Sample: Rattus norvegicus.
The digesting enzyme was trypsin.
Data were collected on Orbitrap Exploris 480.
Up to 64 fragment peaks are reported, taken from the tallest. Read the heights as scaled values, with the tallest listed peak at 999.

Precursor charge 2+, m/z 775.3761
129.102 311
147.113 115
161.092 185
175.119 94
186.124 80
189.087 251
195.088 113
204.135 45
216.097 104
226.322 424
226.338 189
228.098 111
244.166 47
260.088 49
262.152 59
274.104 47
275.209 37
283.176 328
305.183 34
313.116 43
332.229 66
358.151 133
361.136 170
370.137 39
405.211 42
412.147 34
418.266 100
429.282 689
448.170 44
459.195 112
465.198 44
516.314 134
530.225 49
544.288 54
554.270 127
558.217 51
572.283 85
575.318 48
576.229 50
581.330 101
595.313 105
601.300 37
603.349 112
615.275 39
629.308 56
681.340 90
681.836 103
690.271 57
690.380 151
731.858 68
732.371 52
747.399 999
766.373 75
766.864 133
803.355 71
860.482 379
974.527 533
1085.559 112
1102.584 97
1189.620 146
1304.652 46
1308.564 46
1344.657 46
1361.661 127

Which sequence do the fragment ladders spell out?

The precursor, m/z 775.3761 with charge state 2+, has neutral mass 1548.738 Da.

y series, reading in from the C-terminus, initial value water plus a proton (19.018):
y1 147.113: +128.095 = K
y2 275.209: +128.096 = K
y3 332.229: +57.020 = G
y4 429.282: +97.053 = P
y5 516.314: +87.032 = S
y6 603.349: +87.035 = S
y7 690.380: +87.031 = S
y8 747.399: +57.019 = G
y9 860.482: +113.083 = L/I
y10 974.527: +114.045 = N
y11 1102.584: +128.057 = Q
y12 1189.620: +87.036 = S
y13 1304.652: +115.032 = D
y14 1361.661: +57.009 = G
MH+ minus the last y ion: 188.08 = a gap, perhaps S + T

From a start of one proton (1.007), the b ions read from the N-terminal end:
b2 189.087: +188.080 = a gap, perhaps G + M, or S + T
b4 361.136: +172.049 = a gap, perhaps D + G
b5 448.170: +87.034 = S
b6 576.229: +128.059 = Q
b7 690.271: +114.042 = N
b8 803.355: +113.084 = L/I

Result: [188.080]GDSQNLGSSSPGKK, incomplete where a mass is shown. Mass does not tell L from I, so L stands for either.

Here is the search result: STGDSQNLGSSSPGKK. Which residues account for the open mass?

188.080 = ST (calculated 188.080)
The peptide's calculated mass is 1548.738 Da.

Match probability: 99%
Ion assignments:
- 147.11: y1 +K
- 275.21: y2 +K
- 332.23: y3 +G
- 429.28: y4 +P
- 516.31: y5 +S
- 603.35: y6 +S
- 690.38: y7 +S
- 747.40: y8 +G
- 860.48: y9 +L
- 974.53: y10 +N
- 1102.58: y11 +Q
- 1189.62: y12 +S
- 595.31: y12 2+
- 1304.65: y13 +D
- 1361.66: y14 +G
- 681.34: y14 2+
- 731.86: y15 2+ +T
- 189.09: b2 +ST
- 361.14: b4 +GD
- 448.17: b5 +S
- 576.23: b6 +Q
- 690.27: b7 +N
- 803.36: b8 +L
- 129.10: y1-H2O
- 1085.56: y11-NH3
- 1344.66: y14-NH3
- 228.10: b3-H2O
- 558.22: b6-H2O
- 161.09: a2
- 766.37: p-H2O 2+
- 766.86: p-NH3 2+
- 186.12: internal-GK
- 216.10: internal-SQ
- 260.09: internal-GDS
- 274.10: internal-TGD
- 283.18: internal-PGK
- 681.84: y14 2+ isotope